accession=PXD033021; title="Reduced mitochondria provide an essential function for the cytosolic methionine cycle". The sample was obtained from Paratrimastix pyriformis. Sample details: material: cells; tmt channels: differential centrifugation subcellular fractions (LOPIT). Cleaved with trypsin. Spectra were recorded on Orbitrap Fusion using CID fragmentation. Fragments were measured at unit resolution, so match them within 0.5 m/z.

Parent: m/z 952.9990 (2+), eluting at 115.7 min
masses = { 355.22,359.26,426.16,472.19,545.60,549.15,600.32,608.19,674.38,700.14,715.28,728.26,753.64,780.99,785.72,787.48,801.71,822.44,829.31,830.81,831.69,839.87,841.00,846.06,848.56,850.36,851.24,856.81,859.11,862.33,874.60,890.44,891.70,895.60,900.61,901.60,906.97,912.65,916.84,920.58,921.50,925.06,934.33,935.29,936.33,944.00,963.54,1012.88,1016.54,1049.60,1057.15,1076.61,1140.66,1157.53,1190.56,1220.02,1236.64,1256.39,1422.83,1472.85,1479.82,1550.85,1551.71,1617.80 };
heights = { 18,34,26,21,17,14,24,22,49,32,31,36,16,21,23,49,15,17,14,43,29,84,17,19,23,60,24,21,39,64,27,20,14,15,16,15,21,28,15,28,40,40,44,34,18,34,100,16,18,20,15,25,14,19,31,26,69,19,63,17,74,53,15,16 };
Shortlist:
- IIQAGGEC[Carbamidomethyl]ITFDQLALR | 0.99
PTMs: carbamidomethylation on C8
Molecular formula: C83H137N23O26S
Calculated mass: 1903.9826 Da
Organism: Paratrimastix pyriformis
Neutral mass: 1903.983 Da
Residues the ladder does not order: G6-E7, L16-R17
Annotation:
355.22,b3
359.26,y3
426.16,b4
472.19,y4
600.32,y5
715.28,y6
829.31,b8
839.87,y15²⁺
862.33,y7
944.00,p-H2O²⁺
963.54,y8
1076.61,y9
1190.56,b11
1236.64,y10
1422.83,y12
1479.82,y13
1550.85,y14
1551.71,y14 iso1
1617.80,b15